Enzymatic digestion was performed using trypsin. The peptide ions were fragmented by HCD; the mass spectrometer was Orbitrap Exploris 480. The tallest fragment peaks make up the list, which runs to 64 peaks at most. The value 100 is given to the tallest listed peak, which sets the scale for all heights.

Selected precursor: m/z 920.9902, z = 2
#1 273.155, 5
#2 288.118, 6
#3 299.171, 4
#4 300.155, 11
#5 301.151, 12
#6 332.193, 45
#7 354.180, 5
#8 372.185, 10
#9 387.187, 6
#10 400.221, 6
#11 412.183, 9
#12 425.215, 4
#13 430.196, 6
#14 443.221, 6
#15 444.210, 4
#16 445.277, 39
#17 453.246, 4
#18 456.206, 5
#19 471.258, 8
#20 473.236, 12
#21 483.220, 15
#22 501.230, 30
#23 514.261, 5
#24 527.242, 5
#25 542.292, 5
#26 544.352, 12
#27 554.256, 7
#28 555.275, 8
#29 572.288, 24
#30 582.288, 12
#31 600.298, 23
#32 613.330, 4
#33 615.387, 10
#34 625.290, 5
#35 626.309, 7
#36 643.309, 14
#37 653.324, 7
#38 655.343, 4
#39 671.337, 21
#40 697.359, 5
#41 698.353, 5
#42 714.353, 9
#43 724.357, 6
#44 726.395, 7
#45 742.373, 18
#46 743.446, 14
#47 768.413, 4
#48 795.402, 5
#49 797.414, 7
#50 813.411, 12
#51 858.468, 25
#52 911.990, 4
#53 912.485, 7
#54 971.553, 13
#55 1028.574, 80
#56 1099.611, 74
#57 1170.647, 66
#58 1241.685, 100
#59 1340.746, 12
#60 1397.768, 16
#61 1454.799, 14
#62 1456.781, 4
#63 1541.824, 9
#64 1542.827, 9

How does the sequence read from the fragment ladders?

The neutral mass calculated from the precursor m/z 920.9902 and charge 2+ is 1839.966 Da.

y ladder, read from the C-terminal end, beginning with water plus a proton (19.018):
y? 332.193: +313.175 = a gap, left open
y? 445.277: +113.084 = L/I
y? 615.387: +170.110 = a gap consistent with A + V, or G + L/I
y? 743.446: +128.059 = Q
y? 858.468: +115.022 = D
y? 971.553: +113.085 = L/I
y? 1028.574: +57.021 = G
y? 1099.611: +71.037 = A
y? 1170.647: +71.036 = A
y? 1241.685: +71.038 = A
y? 1340.746: +99.061 = V
y? 1397.768: +57.022 = G
y? 1454.799: +57.031 = G
y? 1541.824: +87.025 = S
From: last y ion; to: whole peptide (MH+); difference: 299.15 = a gap consistent with L/I + W

Reading the b ions from the N-terminus, with a proton (1.007) as the start:
b? 300.155: +299.148 = a gap consistent with L/I + W
b? 387.187: +87.032 = S
b? 444.210: +57.023 = G
b? 501.230: +57.020 = G
b? 600.298: +99.068 = V
b? 671.337: +71.039 = A
b? 742.373: +71.036 = A
b? 813.411: +71.038 = A

What the steps support is <gap 299.148>SGGVAAAGLDQ<gap 170.110>L<gap 313.175>; they leave the rest open. L stands for leucine or isoleucine, which have the same mass.

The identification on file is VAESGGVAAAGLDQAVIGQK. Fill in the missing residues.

- VAE: calculated 299.148, observed 299.148
- AV: calculated 170.106, observed 170.110
- GQK: calculated 313.175, observed 313.175
Its calculated mass is 1839.969 Da, and the precursor gives 1839.966.

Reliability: 0.99
Peaks accounted for: [(332.193, "y3"), (445.277, "y4"), (615.387, "y6"), (743.446, "y7"), (858.468, "y8"), (971.553, "y9"), (1028.574, "y10"), (1099.611, "y11"), (1170.647, "y12"), (1241.685, "y13"), (1340.746, "y14"), (1397.768, "y15"), (1454.799, "y16"), (1541.824, "y17"), (300.155, "b3"), (387.187, "b4"), (444.210, "b5"), (501.230, "b6"), (600.298, "b7"), (671.337, "b8"), (742.373, "b9"), (813.411, "b10"), (483.220, "b6-H2O"), (582.288, "b7-H2O"), (653.324, "b8-H2O"), (724.357, "b9-H2O"), (795.402, "b10-H2O"), (473.236, "a6"), (911.990, "prec-H2O++"), (912.485, "prec-NH3++"), (288.118, "internal AES"), (299.171, "internal QAV"), (301.151, "internal SGGV"), (1542.827, "y17 isotope")]